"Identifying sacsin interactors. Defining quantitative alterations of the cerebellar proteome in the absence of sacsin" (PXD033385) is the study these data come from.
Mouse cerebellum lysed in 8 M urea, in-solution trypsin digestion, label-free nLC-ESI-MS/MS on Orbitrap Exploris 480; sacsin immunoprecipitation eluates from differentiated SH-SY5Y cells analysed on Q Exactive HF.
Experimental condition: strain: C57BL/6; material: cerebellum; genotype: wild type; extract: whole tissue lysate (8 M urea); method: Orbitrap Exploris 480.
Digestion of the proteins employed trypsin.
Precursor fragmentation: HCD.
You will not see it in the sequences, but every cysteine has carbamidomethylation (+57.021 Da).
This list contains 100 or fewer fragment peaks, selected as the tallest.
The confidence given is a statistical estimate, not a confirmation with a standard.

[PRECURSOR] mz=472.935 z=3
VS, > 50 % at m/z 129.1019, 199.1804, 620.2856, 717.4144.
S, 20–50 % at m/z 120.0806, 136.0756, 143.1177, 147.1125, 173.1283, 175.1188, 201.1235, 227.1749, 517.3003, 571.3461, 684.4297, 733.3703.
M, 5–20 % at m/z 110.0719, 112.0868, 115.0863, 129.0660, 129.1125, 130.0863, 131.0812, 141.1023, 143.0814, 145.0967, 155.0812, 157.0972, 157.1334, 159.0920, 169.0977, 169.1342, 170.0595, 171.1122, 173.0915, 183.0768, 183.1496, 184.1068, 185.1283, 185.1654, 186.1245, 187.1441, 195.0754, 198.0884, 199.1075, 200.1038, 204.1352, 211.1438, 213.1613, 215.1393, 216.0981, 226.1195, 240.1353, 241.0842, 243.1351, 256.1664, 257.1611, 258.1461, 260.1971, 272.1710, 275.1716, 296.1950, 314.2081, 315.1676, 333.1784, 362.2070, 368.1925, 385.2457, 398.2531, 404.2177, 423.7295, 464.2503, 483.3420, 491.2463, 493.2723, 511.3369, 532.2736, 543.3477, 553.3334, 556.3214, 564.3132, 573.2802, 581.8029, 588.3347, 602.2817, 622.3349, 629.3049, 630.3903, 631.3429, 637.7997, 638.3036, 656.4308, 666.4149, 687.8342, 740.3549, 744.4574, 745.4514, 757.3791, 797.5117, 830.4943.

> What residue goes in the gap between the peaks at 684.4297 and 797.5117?
The step is 113.0820; leucine or isoleucine (L/I) has residue mass 113.0841 and matches it.

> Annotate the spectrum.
[(147.1125, "y1"), (275.1716, "y2"), (362.2070, "y3"), (491.2463, "y4"), (620.2856, "y5"), (733.3703, "y6"), (423.7295, "y7²⁺"), (571.3461, "b5"), (684.4297, "b6"), (797.5117, "b7"), (129.1019, "y1-H2O"), (130.0863, "y1-NH3"), (257.1611, "y2-H2O"), (258.1461, "y2-NH3"), (173.0915, "y3-NH3²⁺"), (602.2817, "y5-H2O"), (169.1342, "b3-H2O²⁺"), (553.3334, "b5-H2O"), (666.4149, "b6-H2O"), (543.3477, "a5"), (656.4308, "a6"), (296.1950, "internal-SII-H2O"), (314.2081, "internal-SII")]

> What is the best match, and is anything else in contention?
KIIESIIEESQK
Assignment confidence: 99%

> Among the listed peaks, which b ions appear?
b5, b6 and b7.

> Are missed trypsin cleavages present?
Count: 1. Location: after K1.

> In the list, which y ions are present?
y1, y2, y3, y4, y5, y6 and y7.